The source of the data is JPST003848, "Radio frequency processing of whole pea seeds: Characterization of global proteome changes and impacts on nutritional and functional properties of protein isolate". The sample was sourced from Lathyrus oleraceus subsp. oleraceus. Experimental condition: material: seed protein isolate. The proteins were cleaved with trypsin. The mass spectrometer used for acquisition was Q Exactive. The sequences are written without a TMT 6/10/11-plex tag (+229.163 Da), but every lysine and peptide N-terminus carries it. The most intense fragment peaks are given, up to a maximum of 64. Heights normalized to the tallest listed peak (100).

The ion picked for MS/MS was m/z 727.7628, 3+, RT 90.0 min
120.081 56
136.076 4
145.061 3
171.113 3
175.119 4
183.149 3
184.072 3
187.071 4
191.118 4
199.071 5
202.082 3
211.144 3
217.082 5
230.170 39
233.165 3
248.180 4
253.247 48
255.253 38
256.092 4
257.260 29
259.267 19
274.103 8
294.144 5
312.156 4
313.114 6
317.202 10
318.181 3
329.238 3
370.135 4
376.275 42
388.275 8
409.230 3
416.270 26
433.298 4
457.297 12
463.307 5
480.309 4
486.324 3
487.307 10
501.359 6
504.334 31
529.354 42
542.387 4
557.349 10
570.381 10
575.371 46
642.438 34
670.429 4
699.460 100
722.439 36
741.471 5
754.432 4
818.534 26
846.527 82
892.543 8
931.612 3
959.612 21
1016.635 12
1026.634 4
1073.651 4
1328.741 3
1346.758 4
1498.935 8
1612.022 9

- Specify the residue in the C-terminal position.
  Residue: lysine (K).

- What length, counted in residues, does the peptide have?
  Its length is 17 residues.

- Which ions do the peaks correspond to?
  120.081 immonium F
145.061 GS internal
171.113 LG internal
184.072 GGS-18 internal
187.071 EG internal
199.071 SE-18 internal
202.082 GGS internal
217.082 SE internal
230.170 whole tag
256.092 GSE-18 internal
274.103 GSE internal
317.202 b(1)
318.181 LGF internal
376.275 y(1)
388.275 a(2)
416.270 b(2)
486.324 y(2)-18
487.307 y(2)-17
501.359 a(3)
504.334 y(2)
529.354 b(3)
575.371 y(3)
642.438 b(4)
699.460 b(5)
722.439 y(4)
818.534 a(6)
846.527 b(6)
892.543 y(6)
931.612 a(7)
959.612 b(7)
1016.635 b(8)
1073.651 b(9)
1328.741 b(12)-18
1346.758 b(12)

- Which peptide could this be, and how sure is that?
  * SVLLGFLGGSEGLFAQK [almost certain, 99%]

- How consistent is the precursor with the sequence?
  Compared with the calculated m/z (727.7610), the error amounts to +2.5 ppm.

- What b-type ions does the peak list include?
  b1, b2, b3, b4, b5, b6, b7, b8, b9 and b12.

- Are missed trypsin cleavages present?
  The peptide contains none.

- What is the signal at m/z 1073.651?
  m/z 1073.651 represents b(9), namely the first 9 residues (SVLLGFLGG), charge 1+.